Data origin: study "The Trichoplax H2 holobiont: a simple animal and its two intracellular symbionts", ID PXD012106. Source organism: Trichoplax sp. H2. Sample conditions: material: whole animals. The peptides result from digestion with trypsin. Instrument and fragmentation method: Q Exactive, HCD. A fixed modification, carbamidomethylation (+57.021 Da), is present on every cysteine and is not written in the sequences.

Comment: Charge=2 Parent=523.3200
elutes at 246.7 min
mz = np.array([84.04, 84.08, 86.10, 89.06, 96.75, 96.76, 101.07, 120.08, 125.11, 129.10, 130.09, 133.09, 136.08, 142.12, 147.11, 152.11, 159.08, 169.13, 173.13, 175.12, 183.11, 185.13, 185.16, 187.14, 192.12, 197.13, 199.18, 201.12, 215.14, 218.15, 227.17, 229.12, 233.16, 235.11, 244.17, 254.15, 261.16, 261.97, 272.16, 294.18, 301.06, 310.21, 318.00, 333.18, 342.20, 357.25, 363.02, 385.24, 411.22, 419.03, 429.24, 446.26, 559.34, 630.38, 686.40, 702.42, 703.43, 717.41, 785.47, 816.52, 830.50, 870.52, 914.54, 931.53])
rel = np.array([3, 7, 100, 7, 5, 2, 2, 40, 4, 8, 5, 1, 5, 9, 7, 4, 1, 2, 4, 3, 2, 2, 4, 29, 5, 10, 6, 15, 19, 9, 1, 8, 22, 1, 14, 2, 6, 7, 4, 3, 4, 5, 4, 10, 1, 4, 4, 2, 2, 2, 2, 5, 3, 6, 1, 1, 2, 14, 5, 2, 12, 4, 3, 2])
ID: LTLSALIDAK at M+1 [90%]; else FLVESIIPK [5%]
Modifications: none
Chemical formula: C47H85N11O15
Theoretical neutral mass: 1043.6227 Da
Cleavages seen: 8 of 9
Observed mass: 1044.625 Da (M+1 peak)
Stretches of unproven order: L1-T2
Ions assigned for the leading candidate: 147.11 is y1, 218.15 is y2, 333.18 is y3, 446.26 is y4, 559.34 is y5, 630.38 is y6, 717.41 is y7, 830.50 is y8, 215.14 is b2, 129.10 is y1-H2O, 130.09 is y1-NH3, 201.12 is y2-NH3, 429.24 is y4-NH3, 197.13 is b2-H2O, 310.21 is b3-H2O, 187.14 is a2, 159.08 is SA internal, 185.13 is AL internal, 199.18 is LI-CO internal, 227.17 is LI internal, 229.12 is ID internal, 254.15 is LSA-H2O internal, 272.16 is LSA internal, 342.20 is LID internal, 385.24 is LSAL internal, 84.08 is imm K-NH3, 86.10 is imm L/I